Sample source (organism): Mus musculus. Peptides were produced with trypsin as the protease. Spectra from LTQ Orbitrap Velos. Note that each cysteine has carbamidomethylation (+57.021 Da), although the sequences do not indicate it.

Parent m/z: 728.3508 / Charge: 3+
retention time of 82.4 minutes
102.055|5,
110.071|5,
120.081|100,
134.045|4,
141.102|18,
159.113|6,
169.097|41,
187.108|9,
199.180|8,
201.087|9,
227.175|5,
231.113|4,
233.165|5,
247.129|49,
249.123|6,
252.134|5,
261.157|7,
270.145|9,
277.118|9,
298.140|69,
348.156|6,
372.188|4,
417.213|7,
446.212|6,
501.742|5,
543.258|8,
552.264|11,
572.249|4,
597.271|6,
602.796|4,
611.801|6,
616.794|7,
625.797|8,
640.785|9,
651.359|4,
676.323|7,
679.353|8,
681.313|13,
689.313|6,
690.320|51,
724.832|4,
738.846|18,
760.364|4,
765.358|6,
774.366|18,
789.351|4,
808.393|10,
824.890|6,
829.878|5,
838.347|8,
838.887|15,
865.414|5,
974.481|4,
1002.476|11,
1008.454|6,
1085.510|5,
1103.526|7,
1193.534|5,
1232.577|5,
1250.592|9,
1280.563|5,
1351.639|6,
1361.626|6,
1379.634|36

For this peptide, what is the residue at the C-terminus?
Aspartate (D).

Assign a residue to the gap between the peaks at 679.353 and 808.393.
The difference is 129.040, which corresponds to glutamate (E), residue mass 129.043.

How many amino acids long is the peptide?
Its length is 20 residues.

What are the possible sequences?
VSGQGLHEGHTFEPAEFIID
Estimated confidence: very strong, 99%

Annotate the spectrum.
120.081 = Imm-F, 298.140 = int EPA, 690.320 = b13++, 247.129 = y2, 169.097 = b2-H2O, 1379.634 = b13, 738.846 = b14++, 774.366 = b15++, 838.887 = b16++, 681.313 = b13-H2O++, 1002.476 = b10, 552.264 = b11++, 808.393 = b8, 277.118 = int FE, 187.108 = b2, 1250.592 = b12, 201.087 = int AE, 679.353 = b7, 543.258 = b11-H2O++, 625.797 = b12++, 199.180 = int II-CO, 616.794 = b12-H2O++, 1103.526 = b11, 348.156 = int AEF, 249.123 = int TF, 1351.639 = a13, 159.113 = a2, 1361.626 = b13-H2O, 765.358 = b15-H2O++, 102.055 = Imm-E, 865.414 = b9, 110.071 = Imm-H, 1085.510 = b11-H2O, 1232.577 = b12-H2O, 227.175 = int II, 829.878 = b16-H2O++, 501.742 = b10++, 134.045 = y1, 974.481 = a10, 651.359 = a7, 231.113 = int TF-H2O, 372.188 = b4

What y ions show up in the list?
y1 and y2.

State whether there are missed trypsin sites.
Zero missed sites.

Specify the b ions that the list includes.
b2, b4, b7, b8, b9, b10, b11, b12, b13, b14, b15 and b16.

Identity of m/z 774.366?
The ion b15++ gives the peak at m/z 774.366; it corresponds to the first 15 residues (VSGQGLHEGHTFEPA), charge 2+.